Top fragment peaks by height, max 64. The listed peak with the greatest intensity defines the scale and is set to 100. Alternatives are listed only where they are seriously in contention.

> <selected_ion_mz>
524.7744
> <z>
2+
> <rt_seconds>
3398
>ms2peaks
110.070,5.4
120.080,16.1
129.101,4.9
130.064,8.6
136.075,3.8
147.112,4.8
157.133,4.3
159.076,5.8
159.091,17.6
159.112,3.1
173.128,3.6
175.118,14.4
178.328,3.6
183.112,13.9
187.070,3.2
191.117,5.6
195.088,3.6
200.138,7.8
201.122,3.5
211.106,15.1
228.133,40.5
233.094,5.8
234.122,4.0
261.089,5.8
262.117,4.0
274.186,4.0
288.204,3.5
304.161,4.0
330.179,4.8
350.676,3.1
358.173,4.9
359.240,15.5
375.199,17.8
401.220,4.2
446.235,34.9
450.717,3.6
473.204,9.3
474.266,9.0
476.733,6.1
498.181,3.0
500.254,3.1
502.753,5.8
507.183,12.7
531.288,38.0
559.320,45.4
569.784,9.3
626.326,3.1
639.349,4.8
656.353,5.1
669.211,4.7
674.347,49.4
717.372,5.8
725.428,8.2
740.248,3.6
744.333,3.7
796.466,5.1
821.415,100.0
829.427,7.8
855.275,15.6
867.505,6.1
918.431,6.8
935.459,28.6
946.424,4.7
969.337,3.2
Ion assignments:
120.08,immonium F
175.12,y1+
200.14,a2+
211.11,b2-NH3+
228.13,b2+
234.12,internal NF-CO
262.12,internal NF
304.16,y2+
358.17,b3-NH3+
375.20,b3+
446.24,y4+
473.20,b4-NH3+
559.32,y5+
674.35,b6+
821.42,y7+
918.43,y8-NH3+
935.46,y8+
Peptide candidates: {"LNFDLAAER": 0.99}
Mods: none; Monoisotopic mass: 1047.5349 Da; Mass error: -0.6 ppm; Intensity explained: 56%; Observed mass: 1047.534 Da

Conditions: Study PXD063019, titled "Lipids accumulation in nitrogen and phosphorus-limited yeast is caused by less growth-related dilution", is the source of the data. Organisms in this study: Yarrowia lipolytica and Rhodotorula toruloides. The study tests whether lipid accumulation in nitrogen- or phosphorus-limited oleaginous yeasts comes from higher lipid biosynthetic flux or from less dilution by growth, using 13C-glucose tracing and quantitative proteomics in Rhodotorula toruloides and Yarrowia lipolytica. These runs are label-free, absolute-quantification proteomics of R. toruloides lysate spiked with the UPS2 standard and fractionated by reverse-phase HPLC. The sample: strain: IFO0880; material: cells; method: label-free data-dependent acquisition, Orbitrap Fusion Lumos. Enzyme used for proteolysis: trypsin. Fragmentation type: HCD.